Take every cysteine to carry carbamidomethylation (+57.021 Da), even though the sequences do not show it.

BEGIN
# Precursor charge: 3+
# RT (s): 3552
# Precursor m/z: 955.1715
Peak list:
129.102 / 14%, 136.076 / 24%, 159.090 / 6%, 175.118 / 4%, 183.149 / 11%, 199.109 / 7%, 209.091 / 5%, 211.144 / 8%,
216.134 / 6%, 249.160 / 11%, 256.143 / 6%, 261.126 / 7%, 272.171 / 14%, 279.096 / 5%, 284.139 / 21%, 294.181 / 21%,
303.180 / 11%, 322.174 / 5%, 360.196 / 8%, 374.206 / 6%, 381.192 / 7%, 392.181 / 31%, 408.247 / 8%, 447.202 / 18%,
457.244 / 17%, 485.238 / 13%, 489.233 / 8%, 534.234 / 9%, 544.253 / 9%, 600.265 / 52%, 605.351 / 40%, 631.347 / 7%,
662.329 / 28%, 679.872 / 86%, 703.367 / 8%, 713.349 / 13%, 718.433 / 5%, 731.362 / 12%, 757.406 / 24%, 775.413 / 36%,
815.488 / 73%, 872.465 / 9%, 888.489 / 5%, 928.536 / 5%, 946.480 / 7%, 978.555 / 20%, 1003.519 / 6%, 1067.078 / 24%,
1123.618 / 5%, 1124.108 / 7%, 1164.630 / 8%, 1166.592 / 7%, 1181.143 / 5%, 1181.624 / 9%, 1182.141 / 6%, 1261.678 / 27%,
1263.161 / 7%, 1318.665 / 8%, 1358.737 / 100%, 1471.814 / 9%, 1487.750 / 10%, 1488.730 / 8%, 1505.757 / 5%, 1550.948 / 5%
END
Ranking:
1) EPLYDLPWYSKLPPWYPIPHVPR [secure]
Elemental formula: C143H199N31O32
Monoisotopic mass: 2862.4897 Da
Explained intensity: 82%
Order not shown by the fragments: E1-Y4, P7-K11, P19-V21
Fragment assignments:
- 136.076: Y immonium
- 159.090: W immonium
- 175.118: y1
- 183.149: int(PL-CO)
- 199.109: a2
- 209.091: b2-H2O
- 211.144: int(PL)
- 216.134: int(SK)
- 256.143: int(PW-CO)
- 272.171: y2
- 279.096: int(YD)
- 284.139: int(PW)
- 303.180: y5^2+
- 322.174: b3-H2O
- 374.206: int(PLY)
- 381.192: int(PPW)
- 392.181: int(LYD)
- 408.247: y7^2+
- 447.202: int(PWY)
- 485.238: b4-H2O
- 489.233: int(PLYD)
- 534.234: int(PWYS)
- 544.253: int(PPWY)
- 600.265: b5-H2O
- 605.351: y5
- 631.347: y10^2+
- 662.329: int(PWYSK)
- 679.872: y11^2+
- 703.367: a6
- 713.349: b6-H2O
- 718.433: y6
- 731.362: b6
- 775.413: int(PWYSKL)
- 815.488: y7
- 978.555: y8
- 1067.078: y17^2+
- 1123.618: y18^2+
- 1164.630: y9
- 1181.143: y19^2+
- 1261.678: y10
- 1358.737: y11
- 1471.814: y12
- 1487.750: b12-H2O
- 1488.730: b12-NH3
- 1505.757: b12

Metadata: Tandem mass spectra were obtained by HCD. Sample: chemically synthesised peptides.